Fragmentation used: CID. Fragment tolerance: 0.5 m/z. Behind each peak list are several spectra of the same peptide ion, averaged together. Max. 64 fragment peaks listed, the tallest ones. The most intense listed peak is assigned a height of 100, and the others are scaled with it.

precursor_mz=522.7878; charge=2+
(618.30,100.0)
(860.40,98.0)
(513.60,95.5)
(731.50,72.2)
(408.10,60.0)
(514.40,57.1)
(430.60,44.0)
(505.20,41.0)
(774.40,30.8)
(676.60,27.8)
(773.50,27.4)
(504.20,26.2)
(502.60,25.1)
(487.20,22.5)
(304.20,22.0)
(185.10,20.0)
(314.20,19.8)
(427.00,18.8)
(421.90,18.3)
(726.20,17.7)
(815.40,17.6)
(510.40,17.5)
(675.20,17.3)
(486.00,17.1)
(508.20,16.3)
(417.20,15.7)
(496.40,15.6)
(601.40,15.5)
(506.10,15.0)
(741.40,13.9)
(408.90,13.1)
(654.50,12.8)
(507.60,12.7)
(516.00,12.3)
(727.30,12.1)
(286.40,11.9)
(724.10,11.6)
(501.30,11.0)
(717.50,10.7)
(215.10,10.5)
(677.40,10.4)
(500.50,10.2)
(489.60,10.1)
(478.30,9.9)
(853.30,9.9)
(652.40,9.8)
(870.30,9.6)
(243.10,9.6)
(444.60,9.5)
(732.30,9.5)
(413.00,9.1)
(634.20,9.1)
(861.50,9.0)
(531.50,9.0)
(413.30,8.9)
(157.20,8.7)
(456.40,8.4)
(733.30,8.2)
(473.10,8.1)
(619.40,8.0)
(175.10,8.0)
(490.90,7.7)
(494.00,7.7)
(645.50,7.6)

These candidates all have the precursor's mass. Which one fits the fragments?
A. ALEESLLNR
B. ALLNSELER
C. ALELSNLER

Answer: C
Count the b and y ions that match: 8 for A, 9 for B and 15 for C.

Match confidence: 0.99
Marked peaks: 618.30 y5 | 860.40 y7 | 513.60 precursor-18(2+) | 731.50 y6 | 430.60 y7(2+) | 304.20 y2 | 185.10 b2 | 314.20 b3 | 417.20 y3 | 741.40 b7 | 861.50 y7 13C | 157.20 a2 or y1-18 | 619.40 y5 13C | 175.10 y1